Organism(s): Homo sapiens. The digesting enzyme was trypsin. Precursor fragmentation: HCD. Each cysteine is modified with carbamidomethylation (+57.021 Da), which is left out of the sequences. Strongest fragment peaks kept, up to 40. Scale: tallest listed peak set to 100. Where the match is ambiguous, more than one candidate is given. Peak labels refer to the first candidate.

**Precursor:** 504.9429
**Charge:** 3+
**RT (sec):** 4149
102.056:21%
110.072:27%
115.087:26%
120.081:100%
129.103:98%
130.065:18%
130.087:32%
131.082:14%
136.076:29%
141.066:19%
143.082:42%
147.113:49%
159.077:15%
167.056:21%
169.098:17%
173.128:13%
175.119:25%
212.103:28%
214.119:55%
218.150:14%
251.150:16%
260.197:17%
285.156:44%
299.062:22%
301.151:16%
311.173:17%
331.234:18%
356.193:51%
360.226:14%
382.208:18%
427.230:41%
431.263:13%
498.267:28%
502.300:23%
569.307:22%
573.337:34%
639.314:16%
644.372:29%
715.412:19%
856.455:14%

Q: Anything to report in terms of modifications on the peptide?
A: Yes. The peptide carries the following: carbamylation on the N-terminus.

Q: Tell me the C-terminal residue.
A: The residue is lysine (K).

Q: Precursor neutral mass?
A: 1511.807 Da, calculated as (m/z − 1.00728) × 3.

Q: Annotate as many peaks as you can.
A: y1 +K (147.113) | y2 +A (218.150) | y4 +AA (360.226) | y5 +A (431.263) | y6 +A (502.300) | y7 +A (573.337) | y8 +A (644.372) | y9 +A (715.412) | b2 +[Carbamyl]-AP (212.103) | b5 +GTK (498.267) | y1-H2O (129.103) | y1-NH3 (130.087) | b7-NH3 (639.314) | int AAA (214.119) | int AAAA (285.156) | int GTAA (301.151)

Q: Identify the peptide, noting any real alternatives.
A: [Carbamyl]-APGTKGTAAAAAAAAAAK
Posterior probability: 99%

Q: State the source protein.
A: Large ribosomal subunit protein eL14 (RPL14, P50914), residues 143 to 160.

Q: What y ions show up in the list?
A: y1, y2, y4, y5, y6, y7, y8 and y9.

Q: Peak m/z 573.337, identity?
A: That peak, m/z 573.337, is y7: the last 7 residues (AAAAAAK), charge 1+.

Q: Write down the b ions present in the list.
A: b2 and b5.